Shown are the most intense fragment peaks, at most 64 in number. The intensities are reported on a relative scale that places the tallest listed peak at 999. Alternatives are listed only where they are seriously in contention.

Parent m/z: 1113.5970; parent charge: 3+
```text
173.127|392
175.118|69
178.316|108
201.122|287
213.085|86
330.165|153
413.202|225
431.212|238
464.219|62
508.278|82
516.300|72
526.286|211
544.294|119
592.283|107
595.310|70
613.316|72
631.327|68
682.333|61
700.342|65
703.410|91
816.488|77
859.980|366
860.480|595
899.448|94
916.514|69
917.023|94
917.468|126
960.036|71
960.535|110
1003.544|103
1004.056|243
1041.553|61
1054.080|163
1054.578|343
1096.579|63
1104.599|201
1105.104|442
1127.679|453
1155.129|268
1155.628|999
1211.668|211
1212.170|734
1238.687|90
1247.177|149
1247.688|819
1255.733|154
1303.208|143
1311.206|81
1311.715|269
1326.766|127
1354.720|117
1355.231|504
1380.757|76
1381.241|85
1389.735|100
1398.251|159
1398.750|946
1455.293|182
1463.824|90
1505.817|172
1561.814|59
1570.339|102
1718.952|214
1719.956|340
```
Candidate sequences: {"TVETLSSQALTTTSSLPASHAQPTLLSQSLIR": 0.99}
Formula: C143H244N40O51; Calculated monoisotopic mass: 3337.7729 Da; Intensity explained: 56%; Backbone bonds with an ion: 22 of 31; Protein match: Pre-mRNA-splicing factor PRP46 (FGENESH: predicted gene_1.361, A0A0K3C7P3); Residues: 98-129; Taxon: Rhodotorula toruloides; Neutral mass: 3337.769 Da
Ions assigned: 173.13 [a2] | 175.12 [y1] | 201.12 [b2] | 330.17 [b3] | 413.20 [b4-18] | 431.21 [b4] | 516.30 [a5] | 526.29 [b5-18] | 544.29 [b5] | 592.28 [internal PASHAQ] | 613.32 [b6-18] | 631.33 [b6] | 700.34 [b7-18] | 703.41 [y6] | 816.49 [y7] | 859.98 [y16(2+)] | 860.48 [y16(2+) isotope] | 899.45 [b9-18] | 916.51 [y17(2+)] | 917.02 [y17(2+) isotope] | 917.47 [b9] | 960.04 [y18(2+)] | 960.54 [y18(2+) isotope] | 1003.54 [y19(2+)] | 1054.08 [y20(2+)] | 1054.58 [y20(2+) isotope] | 1104.60 [y21(2+)] | 1105.10 [y21(2+) isotope] | 1127.68 [y10] | 1155.13 [y22(2+)] | 1211.67 [y23(2+)] | 1238.69 [y11-17] | 1247.18 [y24(2+)] | 1255.73 [y11] | 1311.21 [y25(2+)] | 1326.77 [y12] | 1354.72 [y26(2+)] | 1389.74 [y27-17(2+)] | 1398.25 [y27(2+)] | 1463.82 [y13] | 1718.95 [y16] | 1719.96 [y16 isotope]

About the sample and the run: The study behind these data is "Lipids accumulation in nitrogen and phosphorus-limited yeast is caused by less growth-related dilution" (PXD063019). The study's record names Yarrowia lipolytica and Rhodotorula toruloides. Recorded for this sample: strain: IFO0880; material: cells; method: label-free data-dependent acquisition, Orbitrap Fusion Lumos. Digestion of the proteins employed trypsin. Fragmentation was done with HCD.